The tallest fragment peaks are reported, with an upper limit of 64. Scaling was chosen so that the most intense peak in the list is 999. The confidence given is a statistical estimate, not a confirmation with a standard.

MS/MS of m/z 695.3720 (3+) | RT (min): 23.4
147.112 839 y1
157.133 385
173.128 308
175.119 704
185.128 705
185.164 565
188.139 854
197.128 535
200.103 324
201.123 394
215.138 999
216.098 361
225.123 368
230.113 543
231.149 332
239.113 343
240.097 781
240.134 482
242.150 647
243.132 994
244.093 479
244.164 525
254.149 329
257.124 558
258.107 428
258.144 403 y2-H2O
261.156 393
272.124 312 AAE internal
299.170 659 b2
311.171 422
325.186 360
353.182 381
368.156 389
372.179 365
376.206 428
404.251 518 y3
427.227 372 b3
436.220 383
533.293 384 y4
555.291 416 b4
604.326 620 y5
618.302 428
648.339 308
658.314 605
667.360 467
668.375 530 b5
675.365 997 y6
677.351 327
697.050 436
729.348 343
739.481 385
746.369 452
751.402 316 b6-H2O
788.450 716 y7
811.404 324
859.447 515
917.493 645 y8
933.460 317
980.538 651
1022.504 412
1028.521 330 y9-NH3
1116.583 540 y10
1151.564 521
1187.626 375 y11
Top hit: [Carbamidomethyl]-LQQQLTQAAQELAAEKEK
Reliability: 75%
Close rivals: n/a
Observed mass: 2083.094 Da

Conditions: Species of origin: Homo sapiens. Conditions of this sample: run type: fraction series; strain: 143B osteosarcoma-derived cybrid; genotype: lacking mitochondrial MT-CO2 (Cox2); extract: blue-native gel slice, in-gel tryptic digest; fraction: 36. Protein digestion was performed with trypsin. Instrument and fragmentation method: Q Exactive, HCD.